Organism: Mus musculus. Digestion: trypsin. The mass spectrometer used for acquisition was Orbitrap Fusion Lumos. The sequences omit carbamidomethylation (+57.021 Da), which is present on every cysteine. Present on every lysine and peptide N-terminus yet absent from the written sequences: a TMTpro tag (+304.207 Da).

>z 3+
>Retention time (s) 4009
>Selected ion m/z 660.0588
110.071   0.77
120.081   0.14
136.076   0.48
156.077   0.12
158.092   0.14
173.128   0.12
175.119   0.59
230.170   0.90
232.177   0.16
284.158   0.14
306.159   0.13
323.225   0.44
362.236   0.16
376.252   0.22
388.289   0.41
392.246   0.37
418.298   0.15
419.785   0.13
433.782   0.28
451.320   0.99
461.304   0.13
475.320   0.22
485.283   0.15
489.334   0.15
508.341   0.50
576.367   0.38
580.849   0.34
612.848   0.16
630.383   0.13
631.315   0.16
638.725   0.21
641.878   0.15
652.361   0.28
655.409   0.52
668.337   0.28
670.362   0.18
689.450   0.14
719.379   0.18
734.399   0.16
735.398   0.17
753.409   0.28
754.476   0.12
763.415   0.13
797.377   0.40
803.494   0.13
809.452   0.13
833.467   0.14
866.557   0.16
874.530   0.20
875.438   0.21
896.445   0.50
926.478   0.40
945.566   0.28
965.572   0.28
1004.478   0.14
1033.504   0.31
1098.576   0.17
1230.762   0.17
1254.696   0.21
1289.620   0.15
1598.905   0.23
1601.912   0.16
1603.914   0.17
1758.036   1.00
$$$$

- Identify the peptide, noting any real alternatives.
  1. KEM[Oxidation]PNVFGK (confident, 99%)

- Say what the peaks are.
  451.32 → y(1)
655.41 → y(3)
508.34 → y(2)
965.57 → y(6)
433.78 → b(2)²⁺
638.73 → precursor-CH4SO³⁺
866.56 → b(2)
612.85 → b(5)²⁺
120.08 → imm F
754.48 → y(4)
Looks chimeric with: GITINAAHVEYSTAAR, charge 3, m/z 660.03; its peaks: y(1) 175.12, b(2) 475.32, b(3) 576.37, y(6) 668.34, b(4) 689.45, y(7) 797.38, b(5) 803.49, b(6) 874.53, y(8) 896.45, b(7) 945.57, y(9) 1033.50, y(12) 1289.62